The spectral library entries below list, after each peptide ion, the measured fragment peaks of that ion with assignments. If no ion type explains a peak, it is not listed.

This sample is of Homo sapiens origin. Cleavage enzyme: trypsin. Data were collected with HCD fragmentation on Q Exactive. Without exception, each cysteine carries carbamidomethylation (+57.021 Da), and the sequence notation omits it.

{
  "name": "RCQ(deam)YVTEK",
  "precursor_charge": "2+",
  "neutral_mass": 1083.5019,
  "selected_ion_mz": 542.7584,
  "peak_list": [[102.055,343,"imm(E)"],[129.102,812,"y1-H2O"],[130.086,708,"y1-NH3"],[136.075,149,"imm(Y)"],[147.113,999,"y1"],[203.102,96,"TE-CO internal"],[231.097,77,"TE internal"],[258.145,569,"y2-H2O"],[276.155,347,"y2"],[359.192,61,"y3-H2O"],[377.202,421,"y3"],[396.178,107,"b6-H2O++"],[405.184,139,"b6++"],[446.180,368,"b3"],[476.270,60,"y4"],[533.752,308,"parent-H2O++"],[581.248,112,"a4"],[592.217,77,"b4-NH3"],[609.243,895,"b4"],[680.316,698,"a5"],[691.286,77,"b5-NH3"],[708.311,996,"b5"],[781.363,333,"a6"],[791.348,533,"b6-H2O"],[809.358,759,"b6"],[910.406,611,"a7"],[920.390,87,"b7-H2O"],[921.380,89,"b7-NH3"],[938.401,955,"b7"]]
}
ID confidence: 0.99